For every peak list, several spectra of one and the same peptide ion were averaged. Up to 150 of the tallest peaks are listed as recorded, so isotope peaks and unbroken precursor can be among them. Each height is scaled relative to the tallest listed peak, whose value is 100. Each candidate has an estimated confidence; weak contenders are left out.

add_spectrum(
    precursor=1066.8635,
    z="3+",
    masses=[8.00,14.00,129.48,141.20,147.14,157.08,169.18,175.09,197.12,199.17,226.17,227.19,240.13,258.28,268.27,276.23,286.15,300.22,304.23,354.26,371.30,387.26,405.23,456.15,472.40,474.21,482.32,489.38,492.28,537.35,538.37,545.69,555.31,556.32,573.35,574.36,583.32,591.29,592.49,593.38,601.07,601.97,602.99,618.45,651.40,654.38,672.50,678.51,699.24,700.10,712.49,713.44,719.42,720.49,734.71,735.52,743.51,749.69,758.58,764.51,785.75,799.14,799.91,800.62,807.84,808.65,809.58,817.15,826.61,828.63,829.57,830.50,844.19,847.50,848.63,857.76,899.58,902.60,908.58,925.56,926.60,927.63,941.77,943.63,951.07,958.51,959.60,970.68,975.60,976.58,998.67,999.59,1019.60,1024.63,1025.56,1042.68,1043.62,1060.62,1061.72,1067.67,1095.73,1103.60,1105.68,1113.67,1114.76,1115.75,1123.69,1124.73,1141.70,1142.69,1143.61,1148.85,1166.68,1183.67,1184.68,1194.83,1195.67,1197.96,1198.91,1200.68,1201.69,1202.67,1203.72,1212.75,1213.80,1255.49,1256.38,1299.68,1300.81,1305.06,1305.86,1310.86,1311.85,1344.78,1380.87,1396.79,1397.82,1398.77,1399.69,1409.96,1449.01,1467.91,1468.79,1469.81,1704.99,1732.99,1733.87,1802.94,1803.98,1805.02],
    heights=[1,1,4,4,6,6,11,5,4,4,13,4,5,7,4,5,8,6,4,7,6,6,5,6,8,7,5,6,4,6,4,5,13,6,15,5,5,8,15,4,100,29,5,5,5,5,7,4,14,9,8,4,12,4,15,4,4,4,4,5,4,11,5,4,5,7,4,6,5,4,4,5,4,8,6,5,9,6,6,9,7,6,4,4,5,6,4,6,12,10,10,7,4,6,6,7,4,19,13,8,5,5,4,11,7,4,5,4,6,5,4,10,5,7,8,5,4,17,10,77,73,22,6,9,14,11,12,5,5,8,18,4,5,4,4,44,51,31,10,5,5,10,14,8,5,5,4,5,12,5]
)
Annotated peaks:
m/z 601.07: y10²⁺
m/z 1200.68: y10
m/z 1201.69: y10 13C
m/z 1397.82: y26²⁺
m/z 1396.79: y12
m/z 1060.62: b10
m/z 1197.96: y22²⁺
m/z 573.35: b6-H2O
m/z 734.71: y13²⁺
m/z 699.24: y12²⁺
m/z 1061.72: b10 13C
m/z 719.42: y6
m/z 975.60: y8
m/z 799.14: y22³⁺
m/z 1255.49: y23²⁺
m/z 1467.91: y13
m/z 1305.06: y24²⁺
m/z 286.15: b3-H2O
m/z 847.50: y7
m/z 591.29: b6
m/z 1183.67: y10-NH3
m/z 958.51: y8-NH3
m/z 489.38: y4
m/z 817.15: b16²⁺
m/z 387.26: b4-H2O
m/z 405.23: b4
m/z 830.50: y7-NH3
m/z 574.36: b6-H2O 13C
m/z 618.45: y5
m/z 175.09: b2
m/z 1299.68: y11
m/z 1300.81: y11 13C
m/z 1802.94: b18
m/z 1103.60: y9
m/z 959.60: y8-NH3 13C
m/z 720.49: y6 13C
m/z 492.28: b5
m/z 304.23: b3
Plausible peptides:
1. SSETSVVDVRPGETSTVAPVPQQQTENVEK: 99%
Chemical formula: C133H220N38O53
Explained intensity: 45%
Cleavages seen: 19 of 29

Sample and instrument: The sample derives from Zea mays. Fragmentation type: HCD. Low-resolution MS/MS; allow 0.5 m/z on fragment masses.